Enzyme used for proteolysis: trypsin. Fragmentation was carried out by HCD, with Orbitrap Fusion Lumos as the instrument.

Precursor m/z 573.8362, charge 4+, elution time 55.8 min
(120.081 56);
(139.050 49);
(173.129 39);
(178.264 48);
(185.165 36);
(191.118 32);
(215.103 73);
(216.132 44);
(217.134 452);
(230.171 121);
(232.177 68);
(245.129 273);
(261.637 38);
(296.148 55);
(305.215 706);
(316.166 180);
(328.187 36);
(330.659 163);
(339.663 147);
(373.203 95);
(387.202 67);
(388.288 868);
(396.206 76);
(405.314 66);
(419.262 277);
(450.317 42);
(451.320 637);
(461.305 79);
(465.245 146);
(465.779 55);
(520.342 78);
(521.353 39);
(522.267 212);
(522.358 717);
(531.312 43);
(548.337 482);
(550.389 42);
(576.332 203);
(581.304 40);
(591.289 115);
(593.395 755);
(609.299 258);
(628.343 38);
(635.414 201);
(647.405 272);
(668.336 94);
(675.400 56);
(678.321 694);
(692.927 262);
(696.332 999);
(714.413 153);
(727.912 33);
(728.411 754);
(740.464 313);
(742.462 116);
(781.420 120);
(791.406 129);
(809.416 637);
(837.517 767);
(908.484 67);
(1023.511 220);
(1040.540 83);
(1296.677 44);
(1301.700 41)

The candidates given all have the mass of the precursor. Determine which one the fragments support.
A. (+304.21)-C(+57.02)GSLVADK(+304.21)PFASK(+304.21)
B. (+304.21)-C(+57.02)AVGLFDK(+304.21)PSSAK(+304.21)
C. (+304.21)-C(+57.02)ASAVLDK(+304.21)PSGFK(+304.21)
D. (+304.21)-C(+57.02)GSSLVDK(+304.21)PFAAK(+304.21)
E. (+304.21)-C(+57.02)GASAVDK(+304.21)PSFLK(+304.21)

Option D. Matched ions (b and y): 4 for A, 3 for B, 2 for C, 17 for D and 3 for E.

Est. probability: 0.99
Fragment assignments:
* 120.081 = immonium F
* 215.103 = VD internal
* 217.134 = PF-CO internal
* 245.129 = PF internal
* 305.215 = cleaved tag
* 316.166 = PFA internal
* 328.187 = LVD internal
* 387.202 = PFAA internal
* 419.262 = y5(2+)
* 451.320 = y1
* 465.245 = b1
* 520.342 = DK(+304.21)-CO internal
* 522.267 = b2
* 522.358 = y2
* 548.337 = DK(+304.21) internal
* 581.304 = a3
* 591.289 = b3-H2O
* 593.395 = y3
* 609.299 = b3
* 635.414 = y6(2+)
* 647.405 = VDK(+304.21) internal
* 668.336 = a4
* 678.321 = b4-H2O
* 692.927 = y7(2+)
* 696.332 = b4
* 728.411 = b8(2+)
* 740.464 = y4
* 742.462 = y8(2+)
* 781.420 = a5
* 791.406 = b5-H2O
* 809.416 = b5
* 837.517 = y5
* 908.484 = b6
* 1023.511 = b7